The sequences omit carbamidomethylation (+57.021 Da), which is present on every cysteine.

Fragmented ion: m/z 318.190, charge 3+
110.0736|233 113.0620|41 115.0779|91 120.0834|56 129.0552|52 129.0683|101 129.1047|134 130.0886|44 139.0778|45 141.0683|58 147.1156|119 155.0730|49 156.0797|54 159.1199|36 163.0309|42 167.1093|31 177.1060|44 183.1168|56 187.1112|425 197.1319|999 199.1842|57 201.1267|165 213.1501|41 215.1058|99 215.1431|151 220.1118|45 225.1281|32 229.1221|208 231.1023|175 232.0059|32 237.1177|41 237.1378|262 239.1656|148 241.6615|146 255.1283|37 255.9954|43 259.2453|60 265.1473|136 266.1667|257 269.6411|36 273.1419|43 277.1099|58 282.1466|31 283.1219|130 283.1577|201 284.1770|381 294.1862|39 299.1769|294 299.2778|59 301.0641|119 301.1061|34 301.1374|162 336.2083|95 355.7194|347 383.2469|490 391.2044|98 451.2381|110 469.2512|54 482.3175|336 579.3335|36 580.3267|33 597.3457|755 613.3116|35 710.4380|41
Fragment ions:
m/z 110.0736: immonium H
m/z 129.1047: y1-H2O
m/z 130.0886: y1-NH3
m/z 147.1156: y1
m/z 215.1431: a2
m/z 225.1281: b2-H2O
m/z 241.6615: y4 2+
m/z 266.1667: y2-H2O
m/z 284.1770: y2
m/z 299.1769: y5 2+
m/z 336.2083: internal VVH
m/z 355.7194: y6 2+
m/z 383.2469: y3
m/z 451.2381: internal DVVH
m/z 482.3175: y4
m/z 579.3335: y5-H2O
m/z 597.3457: y5
m/z 710.4380: y6
Proposed peptide: ELLDVVHK
P(correct): 99%
Other possibilities: nothing close
PTMs: none | Molecular formula: C43H73N11O13 | Calculated monoisotopic mass: 951.5389 Da | Species: Homo sapiens | Measured neutral mass: 951.548 Da | Stretches of unproven order: E1-L2

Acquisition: The sample derives from Homo sapiens. Digested with trypsin. Fragmentation | HCD.